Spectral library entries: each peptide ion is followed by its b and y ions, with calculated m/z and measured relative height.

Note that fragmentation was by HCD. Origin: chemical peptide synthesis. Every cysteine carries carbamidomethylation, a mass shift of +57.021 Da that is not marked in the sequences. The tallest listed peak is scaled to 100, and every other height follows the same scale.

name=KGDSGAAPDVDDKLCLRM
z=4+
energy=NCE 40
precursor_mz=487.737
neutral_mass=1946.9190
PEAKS
(150.058,68) y1
(186.124,14) b2
(223.106,15) b5 2+
(301.151,14) b3
(306.159,19) y2
(410.730,8) y6 2+
(419.243,23) y3
(445.204,31) b5
(454.557,11) y11 3+
(468.244,28) y7 2+
(516.241,100) b6
(525.757,21) y8 2+
(575.291,36) y9 2+
(579.274,82) y4
(587.278,44) b7
(588.275,13) y16 3+
(632.805,33) y10 2+
(681.331,20) y11 2+
(692.358,80) y5
(820.453,26) y6
(935.480,20) y7
(1050.507,32) y8
(1149.575,9) y9
(1264.602,6) y10
END

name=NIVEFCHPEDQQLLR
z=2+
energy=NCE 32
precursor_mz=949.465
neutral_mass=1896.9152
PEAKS
(175.119,10) y1
(228.134,40) b2
(288.203,3) y2
(327.203,20) b3
(401.287,3) y3
(456.245,16) b4
(499.767,3) y8 2+
(529.346,3) y4
(568.296,8) y9 2+
(603.314,5) b5
(648.312,4) y10 2+
(657.404,27) y5
(721.846,9) y11 2+
(763.344,3) b6
(772.431,9) y6
(786.367,9) y12 2+
(835.901,15) y13 2+
(892.443,1) y14 2+
(900.403,8) b7
(998.527,100) y8
(1135.585,30) y9
(1241.526,4) b10
(1295.616,16) y10
(1442.685,14) y11
(1497.643,1) b12
(1571.727,13) y12
(1610.727,1) b13
(1670.796,5) y13
END

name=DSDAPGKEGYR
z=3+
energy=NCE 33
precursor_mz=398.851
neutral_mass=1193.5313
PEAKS
(175.119,13) y1
(203.066,18) b2
(318.093,5) b3
(326.674,6) y5 2+
(355.185,10) y6 2+
(389.130,1) b4
(395.204,27) y3
(403.711,100) y7 2+
(439.230,17) y8 2+
(496.743,4) y9 2+
(524.246,36) y4
(652.341,13) y5
(709.363,49) y6
(806.416,20) y7
END

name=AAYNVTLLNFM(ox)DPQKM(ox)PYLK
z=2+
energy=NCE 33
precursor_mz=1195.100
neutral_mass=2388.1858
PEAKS
(143.081,3) b2
(147.113,6) y1
(260.197,19) y2
(306.145,22) b3
(420.188,48) b4
(519.256,45) b5
(520.313,92) y4
(620.304,26) b6
(667.348,25) y5
(733.388,28) b7
(795.443,13) y6
(935.976,14) y15 2+
(1020.555,100) y8
(1107.583,11) b10
(1135.582,12) y9
(1282.617,5) y10
(1429.685,7) y11
(1543.728,12) y12
END

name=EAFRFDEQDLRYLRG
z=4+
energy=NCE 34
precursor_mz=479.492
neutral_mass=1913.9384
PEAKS
(232.140,3) y2
(332.698,2) y5 2+
(345.224,3) y3
(389.240,100) y6 2+
(446.754,15) y7 2+
(508.288,14) y4
(510.783,30) y8 2+
(523.271,17) y12 3+
(572.294,20) y13 3+
(575.304,29) y9 2+
(595.973,10) y14 3+
(632.818,15) y10 2+
(706.352,12) y11 2+
END

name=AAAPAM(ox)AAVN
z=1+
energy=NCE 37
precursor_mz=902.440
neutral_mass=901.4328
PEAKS
(133.061,19) y1
(143.081,42) b2
(214.119,53) b3
(232.129,19) y2
(303.166,4) y3
(311.171,97) b4
(374.203,3) y4
(382.208,50) b5
(521.239,2) y5
(529.244,100) b6
(600.281,49) b7
(671.318,12) b8
(689.329,6) y7
END

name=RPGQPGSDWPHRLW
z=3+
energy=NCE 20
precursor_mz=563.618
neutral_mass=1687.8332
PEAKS
(205.097,6) y1
(254.161,9) b2
(306.174,6) y4 2+
(318.181,6) y2
(354.701,84) y5 2+
(398.191,9) b8 2+
(439.241,22) b4
(447.740,100) y6 2+
(474.282,15) y3
(491.230,53) b9 2+
(505.254,12) y7 2+
(539.757,11) b10 2+
(608.286,12) b11 2+
(611.341,20) y4
(625.807,9) y10 2+
(680.347,7) b7
(686.337,14) b12 2+
(708.394,94) y5
(718.347,8) y12 2+
(742.879,22) b13 2+
(766.873,6) y13 2+
(795.374,85) b8
(981.454,43) b9
(1009.500,6) y7
END